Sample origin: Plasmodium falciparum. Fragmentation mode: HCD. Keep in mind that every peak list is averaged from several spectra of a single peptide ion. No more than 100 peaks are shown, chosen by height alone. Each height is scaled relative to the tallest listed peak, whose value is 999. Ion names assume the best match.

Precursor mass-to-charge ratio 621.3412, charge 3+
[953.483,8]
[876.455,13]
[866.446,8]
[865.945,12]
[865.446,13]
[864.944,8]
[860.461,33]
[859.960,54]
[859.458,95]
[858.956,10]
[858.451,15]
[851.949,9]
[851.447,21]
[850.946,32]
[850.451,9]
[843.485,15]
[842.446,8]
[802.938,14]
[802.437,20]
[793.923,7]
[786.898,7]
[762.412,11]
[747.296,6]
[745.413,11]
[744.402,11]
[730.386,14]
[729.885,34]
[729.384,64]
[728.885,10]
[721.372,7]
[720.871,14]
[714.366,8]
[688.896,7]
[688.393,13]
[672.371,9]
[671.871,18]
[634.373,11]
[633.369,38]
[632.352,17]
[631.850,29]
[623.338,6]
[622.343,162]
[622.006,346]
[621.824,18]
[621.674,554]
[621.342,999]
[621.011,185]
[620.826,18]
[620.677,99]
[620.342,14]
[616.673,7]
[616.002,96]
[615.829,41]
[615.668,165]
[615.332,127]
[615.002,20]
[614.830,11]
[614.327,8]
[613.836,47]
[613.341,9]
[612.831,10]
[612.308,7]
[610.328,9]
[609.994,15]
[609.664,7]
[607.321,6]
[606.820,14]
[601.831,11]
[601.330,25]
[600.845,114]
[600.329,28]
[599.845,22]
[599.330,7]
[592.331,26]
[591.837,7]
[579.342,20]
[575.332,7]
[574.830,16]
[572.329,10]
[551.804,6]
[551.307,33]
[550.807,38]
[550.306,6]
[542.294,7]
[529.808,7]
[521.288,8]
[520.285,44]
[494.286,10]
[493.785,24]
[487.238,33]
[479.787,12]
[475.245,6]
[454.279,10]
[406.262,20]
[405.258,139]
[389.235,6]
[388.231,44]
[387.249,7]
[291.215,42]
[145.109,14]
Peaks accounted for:
621.342  precursor^3
621.674  precursor^3 iso1
622.006  precursor^3 iso2
615.668  precursor-NH3^3
622.343  precursor^3 iso3
405.258  y2
615.332  b8^2
616.002  precursor-NH3^3 iso1
729.384  b10^2
388.231  y2-NH3
520.285  y3
291.215  y1
615.829  b8^2 iso1
633.369  y4
550.807  b7^2
729.885  b10^2 iso1
551.307  b7^2 iso1
487.238  b3
631.850  y8^2
493.785  b6^2
406.262  y2 iso1
802.437  y11^2
671.871  b9^2
632.352  y8^2 iso1
574.830  y7^2
858.451  y6-H2O
730.386  b10^2 iso2
606.820  b8-NH3^2
145.109  whole tag
720.871  b10-NH3^2
802.938  y11^2 iso1
688.393  y9^2
876.455  y6
762.412  y5
745.413  y10^2
744.402  y5-H2O
634.373  y4 iso1
494.286  b6^2 iso1
672.371  b9^2 iso1
714.366  b5
521.288  y3 iso1
721.372  b10-NH3^2 iso1
575.332  y7^2 iso1
688.896  y9^2 iso1
387.249  y2-H2O
542.294  b7-NH3^2
793.923  y11-NH3^2
551.804  b7^2 iso2
607.321  b8-NH3^2 iso1
623.338  y8-NH3^2
389.235  y2-NH3 iso1
Top hit: [iTRAQ4plex]-NNNINK[iTRAQ4plex]NEIDNK[iTRAQ4plex] (confident)
Modifications: an iTRAQ 4-plex tag on the N-terminus, an iTRAQ 4-plex tag on K6 and an iTRAQ 4-plex tag on K12; Molecular formula: C69[13C]9H132N23[15N]3O26; Calculated mass: 1861.0019 Da; Cleavages seen: 11 of 11; Order taken from the database: none